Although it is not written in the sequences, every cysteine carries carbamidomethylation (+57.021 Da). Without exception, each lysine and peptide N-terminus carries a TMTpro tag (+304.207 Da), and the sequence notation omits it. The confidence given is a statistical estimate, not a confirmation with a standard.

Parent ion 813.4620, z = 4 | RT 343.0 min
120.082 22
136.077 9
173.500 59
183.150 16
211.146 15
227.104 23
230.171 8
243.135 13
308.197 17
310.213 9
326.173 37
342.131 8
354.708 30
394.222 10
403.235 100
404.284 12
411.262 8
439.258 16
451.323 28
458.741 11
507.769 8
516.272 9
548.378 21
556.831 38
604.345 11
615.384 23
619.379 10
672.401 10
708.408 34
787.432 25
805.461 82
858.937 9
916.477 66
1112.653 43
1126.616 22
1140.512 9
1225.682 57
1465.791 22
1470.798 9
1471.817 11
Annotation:
451.323 → y1
708.408 → y3
354.708 → y3 2+
805.461 → y4
403.235 → y4 2+
1112.653 → y7
556.831 → y7 2+
615.384 → b4
672.401 → b5
787.432 → b6
916.477 → b7
1126.616 → b9
1225.682 → b10
183.150 → int. PL-CO
211.146 → int. PL
227.104 → int. EP
308.197 → int. PPL
310.213 → int. PLV
326.173 → int. VPE
342.131 → int. DEP
439.258 → int. EPLV
120.082 → F immonium
Top hit: GGPVGDEPLVPEVILQSFPPLPPCK (0.90)
Chemical formula: C138[13C]14H242N30[15N]4O41S
Calculated mass: 3249.7969 Da
Backbone bonds with an ion: 10 of 24
Protein match: Kinesin-like protein KIF23 (Kif23, E9Q5G3)
Taxon: Mus musculus
Measured neutral mass: 3249.819 Da

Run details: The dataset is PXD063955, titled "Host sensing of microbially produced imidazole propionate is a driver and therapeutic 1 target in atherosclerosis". Sample origin: Mus musculus. Peptides were produced with trypsin as the protease. Recorded with HCD fragmentation (instrument: Orbitrap Fusion).